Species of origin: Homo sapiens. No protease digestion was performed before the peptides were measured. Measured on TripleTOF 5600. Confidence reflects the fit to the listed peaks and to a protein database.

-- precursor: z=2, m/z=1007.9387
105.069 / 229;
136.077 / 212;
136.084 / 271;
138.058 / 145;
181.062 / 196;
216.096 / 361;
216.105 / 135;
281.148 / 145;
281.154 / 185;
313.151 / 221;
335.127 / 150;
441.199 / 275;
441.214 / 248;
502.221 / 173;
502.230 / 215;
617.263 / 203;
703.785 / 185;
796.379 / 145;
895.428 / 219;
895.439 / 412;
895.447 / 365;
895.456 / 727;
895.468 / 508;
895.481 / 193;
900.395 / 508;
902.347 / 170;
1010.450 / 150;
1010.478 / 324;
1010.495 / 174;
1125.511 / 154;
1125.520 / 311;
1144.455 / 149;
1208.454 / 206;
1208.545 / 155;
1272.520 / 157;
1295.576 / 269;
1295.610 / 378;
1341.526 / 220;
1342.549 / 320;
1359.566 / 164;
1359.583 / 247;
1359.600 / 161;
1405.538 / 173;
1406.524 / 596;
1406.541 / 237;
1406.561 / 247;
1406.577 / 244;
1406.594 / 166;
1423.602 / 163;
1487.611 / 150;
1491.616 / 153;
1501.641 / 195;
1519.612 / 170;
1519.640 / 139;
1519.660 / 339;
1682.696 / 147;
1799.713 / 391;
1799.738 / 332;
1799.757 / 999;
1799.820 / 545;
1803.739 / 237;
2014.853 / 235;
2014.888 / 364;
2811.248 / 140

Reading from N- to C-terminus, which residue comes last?
Valine, written V.

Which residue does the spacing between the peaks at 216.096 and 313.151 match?
With a residue mass of 97.053, proline (P) matches the gap of 97.055.

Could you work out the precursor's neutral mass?
2013.863 Da, which is the difference m/z − 1.00728 multiplied by 2.

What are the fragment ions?
281.148: y2 +YV, 895.456: y7, 1010.478: y8 +D, 1125.511: y9 +D, 1272.520: y10 +M(ox), 1359.566: y11 +S, 1487.611: y12 +Q, 1799.757: y15 +PTN, 900.395: y15 2+, 216.096: b2 +SQ, 313.151: b3 +P, 1295.576: y11-CH4SO, 1342.549: y11-NH3, 2014.853: parent, 502.221: int DTRE, 136.077: immonium Y

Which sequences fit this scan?
SQPTNQSM(ox)DDTREDIYV
Estimated probability: 0.99